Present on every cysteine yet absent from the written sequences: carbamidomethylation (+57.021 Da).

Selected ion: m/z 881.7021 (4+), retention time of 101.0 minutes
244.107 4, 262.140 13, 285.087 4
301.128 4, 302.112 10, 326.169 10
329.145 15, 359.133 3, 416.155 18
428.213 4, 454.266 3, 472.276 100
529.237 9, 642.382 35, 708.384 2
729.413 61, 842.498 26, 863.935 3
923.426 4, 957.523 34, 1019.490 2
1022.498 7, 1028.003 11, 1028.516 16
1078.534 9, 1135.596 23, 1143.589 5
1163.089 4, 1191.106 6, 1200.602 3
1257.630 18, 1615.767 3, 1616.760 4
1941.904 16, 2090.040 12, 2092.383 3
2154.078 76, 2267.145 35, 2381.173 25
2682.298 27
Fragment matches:
244.107	internal GW
262.140	y(2)
301.128	internal GGW
302.112	internal WD
326.169	internal PLD
329.145	b(3)
359.133	internal GWD
416.155	internal GGWD
428.213	b(4)
454.266	y(4)-H2O
472.276	y(4)
642.382	y(6)
708.384	internal PFHNVL
729.413	y(7)
842.498	y(8)
923.426	b(8)
957.523	y(9)
1019.490	b(18)-NH3++
1022.498	b(9)
1028.003	b(18)++
1135.596	b(10)
1143.589	y(10)
1191.106	b(22)++
1257.630	y(12)
1941.904	b(17)
2154.078	b(19)
2267.145	b(20)
2381.173	b(22)
2682.298	b(24)
Interpretation: DVNVPFHNVLPM(ox)VHPNDLVIGGWDISGLPLDK (90%)
Modifications: oxidation on M12
Calculated monoisotopic mass: 3522.7970 Da
Cleavages seen: 16 of 31
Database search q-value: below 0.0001
Protein match: inositol-3-phosphate synthase (SMACR_06543, A0A8S8ZXD5)
Residues: 139-170
Neutral mass: 3522.779 Da
Residues whose order the peaks leave open: D1-N3, P5-N8, P11-D17, G27-L28, P29-L30, D31-K32

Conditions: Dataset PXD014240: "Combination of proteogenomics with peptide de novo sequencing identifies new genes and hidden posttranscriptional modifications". Sample origin: Sordaria macrospora. Experimental condition: strain: R19027 (wild type); genotype: wild type; genome: PRJNA391581; material: mycelium; time: 7 days; medium: BMM liquid medium; method: trypsin digestion, pH 8. The digesting enzyme was trypsin.